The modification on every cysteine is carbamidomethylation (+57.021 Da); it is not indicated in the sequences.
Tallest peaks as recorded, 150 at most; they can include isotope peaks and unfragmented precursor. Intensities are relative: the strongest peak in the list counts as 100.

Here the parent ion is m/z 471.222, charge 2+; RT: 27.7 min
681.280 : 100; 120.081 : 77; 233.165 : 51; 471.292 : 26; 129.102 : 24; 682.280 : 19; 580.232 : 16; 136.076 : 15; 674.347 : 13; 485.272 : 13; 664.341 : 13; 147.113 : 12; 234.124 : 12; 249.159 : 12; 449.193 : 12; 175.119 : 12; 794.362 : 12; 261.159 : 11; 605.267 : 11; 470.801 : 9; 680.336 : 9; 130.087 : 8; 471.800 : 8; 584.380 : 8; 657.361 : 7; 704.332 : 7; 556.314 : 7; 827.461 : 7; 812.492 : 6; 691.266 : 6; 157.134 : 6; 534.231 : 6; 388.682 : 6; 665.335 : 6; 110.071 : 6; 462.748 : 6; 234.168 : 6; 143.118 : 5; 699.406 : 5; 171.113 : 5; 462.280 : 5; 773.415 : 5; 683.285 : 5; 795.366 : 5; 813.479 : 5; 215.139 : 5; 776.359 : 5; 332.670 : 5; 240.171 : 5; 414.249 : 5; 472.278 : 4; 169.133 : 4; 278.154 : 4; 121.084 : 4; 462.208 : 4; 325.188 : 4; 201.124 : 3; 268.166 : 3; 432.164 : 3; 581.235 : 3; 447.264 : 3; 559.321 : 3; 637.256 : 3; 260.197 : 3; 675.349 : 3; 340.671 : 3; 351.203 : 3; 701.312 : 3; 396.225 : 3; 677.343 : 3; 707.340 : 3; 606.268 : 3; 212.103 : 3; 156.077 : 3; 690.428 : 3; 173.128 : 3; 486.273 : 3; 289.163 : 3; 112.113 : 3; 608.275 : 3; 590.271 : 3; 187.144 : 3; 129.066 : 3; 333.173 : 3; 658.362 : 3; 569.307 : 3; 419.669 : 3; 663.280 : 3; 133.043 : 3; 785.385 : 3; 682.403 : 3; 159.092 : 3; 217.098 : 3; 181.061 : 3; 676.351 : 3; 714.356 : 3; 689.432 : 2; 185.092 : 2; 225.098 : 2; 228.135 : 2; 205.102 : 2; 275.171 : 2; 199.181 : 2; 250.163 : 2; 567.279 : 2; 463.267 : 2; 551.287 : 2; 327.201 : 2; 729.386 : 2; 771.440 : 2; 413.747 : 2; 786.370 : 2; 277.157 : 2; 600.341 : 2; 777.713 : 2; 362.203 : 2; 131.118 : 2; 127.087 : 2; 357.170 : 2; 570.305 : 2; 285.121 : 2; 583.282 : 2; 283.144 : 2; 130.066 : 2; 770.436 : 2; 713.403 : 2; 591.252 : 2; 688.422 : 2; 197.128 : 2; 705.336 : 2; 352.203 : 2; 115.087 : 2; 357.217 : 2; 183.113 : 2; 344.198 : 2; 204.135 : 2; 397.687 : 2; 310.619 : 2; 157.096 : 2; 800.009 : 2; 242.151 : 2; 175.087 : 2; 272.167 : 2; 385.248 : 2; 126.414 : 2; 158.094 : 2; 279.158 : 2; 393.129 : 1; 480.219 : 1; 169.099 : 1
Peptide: FLTMCNR
Confidence in the match: 0.99
Chemical formula: C39H64N12O11S2
Matched intensity: 42%
Backbone bonds with an ion: 6 of 6
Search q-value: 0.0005
Protein match: FAS-associated factor 1 (Faf1, P54731)
Order taken from the database: none
Interpreted peaks:
175.119: y1
289.163: y2
449.193: y3
580.232: y4
681.280: y5
794.362: y6
397.687: y6++
261.159: b2
362.203: b3
158.094: y1-NH3
432.164: y3-NH3
776.359: y6-H2O
388.682: y6-H2O++
344.198: b3-H2O
233.165: a2
462.208: parent-H2O++
187.144: int. LT-CO
197.128: int. LT-H2O
215.139: int. LT
120.081: imm F
133.043: imm C(cam)
121.084: imm F isotope
234.168: a2 isotope
581.235: y4 isotope
682.280: y5 isotope
683.285: y5 2nd isotope
795.366: y6 isotope

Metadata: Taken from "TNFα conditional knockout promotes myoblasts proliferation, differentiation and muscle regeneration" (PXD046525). The sample was sourced from Mus musculus. Proteolysis was carried out with trypsin. MS instrument: Orbitrap Exploris 480 | fragmentation: HCD.